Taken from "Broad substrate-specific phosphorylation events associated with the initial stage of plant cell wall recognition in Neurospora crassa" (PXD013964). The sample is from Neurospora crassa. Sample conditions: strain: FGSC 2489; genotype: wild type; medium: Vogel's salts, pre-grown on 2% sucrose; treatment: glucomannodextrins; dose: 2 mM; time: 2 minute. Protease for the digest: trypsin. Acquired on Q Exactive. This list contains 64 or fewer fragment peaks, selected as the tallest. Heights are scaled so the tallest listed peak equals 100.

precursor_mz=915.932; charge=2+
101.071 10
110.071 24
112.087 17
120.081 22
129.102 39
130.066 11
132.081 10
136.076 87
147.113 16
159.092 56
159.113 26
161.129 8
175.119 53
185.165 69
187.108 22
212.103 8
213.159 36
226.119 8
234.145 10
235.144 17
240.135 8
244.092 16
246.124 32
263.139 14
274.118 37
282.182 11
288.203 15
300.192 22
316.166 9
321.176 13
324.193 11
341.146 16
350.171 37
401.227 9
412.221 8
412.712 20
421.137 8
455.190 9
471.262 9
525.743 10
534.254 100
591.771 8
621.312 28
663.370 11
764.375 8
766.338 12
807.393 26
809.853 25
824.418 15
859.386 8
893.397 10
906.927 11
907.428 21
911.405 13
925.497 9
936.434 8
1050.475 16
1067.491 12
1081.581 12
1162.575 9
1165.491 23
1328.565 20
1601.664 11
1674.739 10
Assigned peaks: y1+ +R at 175.119, y6+ at 824.418, y8+ +NE at 1067.491, y8++ at 534.254, y9++ +D at 591.771, y11++ +WY at 766.338, y12++ +S at 809.853, y13++ +V at 859.386, b2+ +LV at 213.159, b3+ +S at 300.192, y3-NH3+ at 401.227, y5-NH3+ at 621.312, y6-NH3+ at 807.393, y7-NH3+ at 936.434, y8-NH3+ at 1050.475, y8-NH3++ at 525.743, y9-NH3+ at 1165.491, y10-NH3+ at 1328.565, y12-NH3+ at 1601.664, b3-H2O+ at 282.182, a2+ at 185.165, p-H2O++ at 906.927, p-NH3++ at 907.428, internal-VS-CO at 159.113, internal-VS at 187.108, internal-NE at 244.092, internal-SW-CO at 246.124, internal-SW at 274.118, immonium R-NH3 at 112.087, immonium Y at 136.076, immonium W at 159.092
Proposed sequence: LVSWYDNEWGYSRR (prob. 99%)
Matched intensity: 66% | Bond coverage: 7 of 13 | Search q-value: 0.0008 | From protein: Glyceraldehyde-3-phosphate dehydrogenase (gpd-1, P54118) | Location: 309-322 | Protein's organism: Neurospora crassa | Observed mass: 1829.849 Da | Residues the ladder does not order: W4-Y5, N7-E8, W9-R13